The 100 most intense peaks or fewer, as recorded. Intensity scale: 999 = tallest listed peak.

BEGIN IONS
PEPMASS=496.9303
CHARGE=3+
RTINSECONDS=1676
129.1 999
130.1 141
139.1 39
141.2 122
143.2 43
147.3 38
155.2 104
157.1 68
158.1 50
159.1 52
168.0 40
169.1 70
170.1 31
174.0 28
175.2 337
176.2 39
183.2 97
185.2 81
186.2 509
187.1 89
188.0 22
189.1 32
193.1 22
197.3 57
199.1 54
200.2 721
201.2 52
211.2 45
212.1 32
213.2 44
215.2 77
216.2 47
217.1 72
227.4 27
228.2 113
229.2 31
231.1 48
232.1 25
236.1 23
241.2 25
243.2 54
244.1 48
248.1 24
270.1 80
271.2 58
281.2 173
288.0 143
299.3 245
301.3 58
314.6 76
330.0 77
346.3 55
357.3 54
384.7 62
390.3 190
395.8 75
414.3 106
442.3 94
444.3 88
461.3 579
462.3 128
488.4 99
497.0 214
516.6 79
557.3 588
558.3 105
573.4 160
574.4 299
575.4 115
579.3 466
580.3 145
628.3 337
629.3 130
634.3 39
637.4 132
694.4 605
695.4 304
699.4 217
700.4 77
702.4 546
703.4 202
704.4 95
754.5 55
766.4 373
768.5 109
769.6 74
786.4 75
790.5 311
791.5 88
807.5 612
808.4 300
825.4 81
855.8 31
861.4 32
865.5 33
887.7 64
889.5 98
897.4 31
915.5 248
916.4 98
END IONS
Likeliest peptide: RDGIDAASEIASKR (prob. 99%)
Modifications: none
Molecular formula: C60H105N21O23
Monoisotopic mass: 1487.7692 Da
Protein: Transcriptional regulatory protein PdtaR (MSMEG_3246, A0QXB9)
Location: 69-82
Species: Mycolicibacterium smegmatis
Annotation: 129.1 is a1 | 157.1 is y1-H2O | 175.2 is y1 | 288.0 is y8+++ or y5++ | 301.3 is a3 | 390.3 is y3 | 395.8 is y7++ | 414.3 is a4 | 442.3 is b4 | 444.3 is y4-NH3 | 461.3 is y4 | 462.3 is y4 13C | 557.3 is b5 | 558.3 is b5 13C | 574.4 is y5 | 575.4 is y5 13C | 628.3 is b6 | 629.3 is b6 13C | 699.4 is b7 | 700.4 is b7 13C | 786.4 is b8 | 790.5 is y7 | 791.5 is y7 13C | 915.5 is b9 | 916.4 is b9 13C

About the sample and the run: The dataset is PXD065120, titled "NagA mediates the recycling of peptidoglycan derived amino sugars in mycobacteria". This sample is of Mycolicibacterium smegmatis origin. The sample: material: whole cells; medium: Middlebrook 7H9; time: mid-exponential phase (OD600 0.8); genotype: wild type. Proteolysis was carried out with trypsin. Instrument = Orbitrap Fusion. Fragment masses are of low resolution, good to about 0.5 m/z.